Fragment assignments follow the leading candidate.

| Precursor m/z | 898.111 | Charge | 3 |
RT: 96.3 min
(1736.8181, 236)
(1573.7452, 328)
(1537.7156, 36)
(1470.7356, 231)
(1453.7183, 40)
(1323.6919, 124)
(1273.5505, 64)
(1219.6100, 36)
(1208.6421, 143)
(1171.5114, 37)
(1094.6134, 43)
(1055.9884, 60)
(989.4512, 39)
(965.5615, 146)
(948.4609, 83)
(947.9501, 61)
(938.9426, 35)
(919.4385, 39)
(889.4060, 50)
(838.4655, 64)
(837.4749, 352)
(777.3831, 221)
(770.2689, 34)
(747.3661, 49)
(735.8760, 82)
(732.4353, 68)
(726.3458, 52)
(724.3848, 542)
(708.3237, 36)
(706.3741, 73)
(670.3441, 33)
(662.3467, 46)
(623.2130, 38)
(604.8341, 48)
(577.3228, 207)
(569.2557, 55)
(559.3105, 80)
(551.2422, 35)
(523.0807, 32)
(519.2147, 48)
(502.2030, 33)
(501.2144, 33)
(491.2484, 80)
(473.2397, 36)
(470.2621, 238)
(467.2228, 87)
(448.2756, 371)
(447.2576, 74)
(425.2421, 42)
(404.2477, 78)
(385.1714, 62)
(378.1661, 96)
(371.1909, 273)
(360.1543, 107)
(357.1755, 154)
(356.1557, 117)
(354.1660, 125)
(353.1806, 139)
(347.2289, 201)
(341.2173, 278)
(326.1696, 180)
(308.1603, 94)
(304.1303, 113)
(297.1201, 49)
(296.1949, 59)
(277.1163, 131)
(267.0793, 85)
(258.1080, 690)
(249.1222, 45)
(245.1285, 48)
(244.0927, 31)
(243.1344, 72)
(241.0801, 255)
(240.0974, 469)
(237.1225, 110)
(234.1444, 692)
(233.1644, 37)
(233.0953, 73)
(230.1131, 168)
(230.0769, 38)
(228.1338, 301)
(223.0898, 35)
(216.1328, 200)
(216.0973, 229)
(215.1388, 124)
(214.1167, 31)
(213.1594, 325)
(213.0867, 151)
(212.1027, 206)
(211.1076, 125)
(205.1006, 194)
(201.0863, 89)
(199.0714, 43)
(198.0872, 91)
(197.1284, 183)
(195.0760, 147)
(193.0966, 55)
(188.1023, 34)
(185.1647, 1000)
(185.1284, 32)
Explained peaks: 234.1444 y2; 347.2289 y3; 448.2756 y4; 577.3228 y5; 724.3848 y6; 837.4749 y7; 965.5615 y8; 1094.6134 y9; 1208.6421 y10; 604.8341 y10 2+; 1323.6919 y11; 662.3467 y11 2+; 1470.7356 y12; 735.8760 y12 2+; 1573.7452 y13; 1736.8181 y14; 919.4385 y15 2+; 947.9501 y16 2+; 213.1594 b2; 341.2173 b3; 470.2621 b4; 216.1328 y2-H2O; 559.3105 y5-H2O; 706.3741 y6-H2O; 1453.7183 y12-NH3; 938.9426 y16-H2O 2+; 989.4512 y17-H2O 2+; 185.1647 a2; 188.1023 int NT-CO; 197.1284 int TL-H2O; 198.0872 int NT-H2O; 215.1388 int TL; 216.0973 int NT; 228.1338 int VQ; 230.0769 int DN; 230.1131 int QE-CO; 240.0974 int QE-H2O; 243.1344 int EI; 244.0927 int NE; 249.1222 int FE-CO; 258.1080 int QE; 267.0793 int YC; 277.1163 int FE; 353.1806 int QEI-H2O; 357.1755 int VQE; 360.1543 int FET-H2O; 371.1909 int QEI; 378.1661 int FET; 491.2484 int LFET
Call: LVQEINTGTYCFDNEKLFETLSK (secure)
Molecular formula: C120H186N28O40S
Backbone bonds with an ion: 18 of 22
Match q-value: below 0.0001
Source protein: Bifunctional protein GlmU (glmU, A0A0B6AYL8)
Taxon: Priestia megaterium
Order not fixed by the main ion series: L1-V2, I5-T7, S22-K23

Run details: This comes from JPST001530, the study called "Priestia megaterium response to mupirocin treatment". Species of origin: Priestia megaterium NBRC 15308 = ATCC 14581. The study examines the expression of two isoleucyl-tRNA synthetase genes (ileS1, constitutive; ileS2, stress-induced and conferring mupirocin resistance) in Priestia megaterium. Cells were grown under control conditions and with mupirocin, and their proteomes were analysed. Recorded for this sample: strain: NBRC 15308 (ATCC 14581). The peptides result from digestion with trypsin. The measurements were made on Q Exactive.